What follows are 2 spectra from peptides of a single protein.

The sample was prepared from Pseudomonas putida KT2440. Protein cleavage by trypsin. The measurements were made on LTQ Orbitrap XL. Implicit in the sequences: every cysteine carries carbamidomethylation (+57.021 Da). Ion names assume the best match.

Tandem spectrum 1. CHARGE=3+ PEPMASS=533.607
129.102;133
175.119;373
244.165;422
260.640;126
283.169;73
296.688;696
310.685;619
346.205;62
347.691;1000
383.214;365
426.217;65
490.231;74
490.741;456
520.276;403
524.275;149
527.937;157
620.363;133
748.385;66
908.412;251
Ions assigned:
175.119	y1
383.214	y3
520.276	y4
260.640	y4++
748.385	y6
908.412	y7
490.231	y8++
620.363	b6
310.685	b6++
346.205	b7++
426.217	b8++
490.741	b9++
527.937	prec-NH3+++
ID: LRGVGHACEVHHAR
Estimated probability: 99%

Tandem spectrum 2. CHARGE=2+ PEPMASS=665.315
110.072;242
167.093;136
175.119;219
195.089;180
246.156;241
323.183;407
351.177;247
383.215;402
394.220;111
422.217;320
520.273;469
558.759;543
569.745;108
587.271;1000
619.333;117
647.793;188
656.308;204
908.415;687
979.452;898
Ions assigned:
175.119	y1
246.156	y2
383.215	y3
520.273	y4
908.415	y7
979.452	y8
558.759	y9++
587.271	y10++
351.177	b4
422.217	b5
323.183	a4
394.220	a5
656.308	prec-H2O++
167.093	int GH-CO
195.089	int GH
110.072	imm H
ID: GVGHACEVHHAR
Estimated probability: 99%

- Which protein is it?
  L-serine ammonia-lyase (PP_2930, Q88IR9).

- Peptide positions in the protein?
  LRGVGHACEVHHAR (38-51), GVGHACEVHHAR (40-51).

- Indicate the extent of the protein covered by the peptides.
  14 of 305 residues; coverage 5%.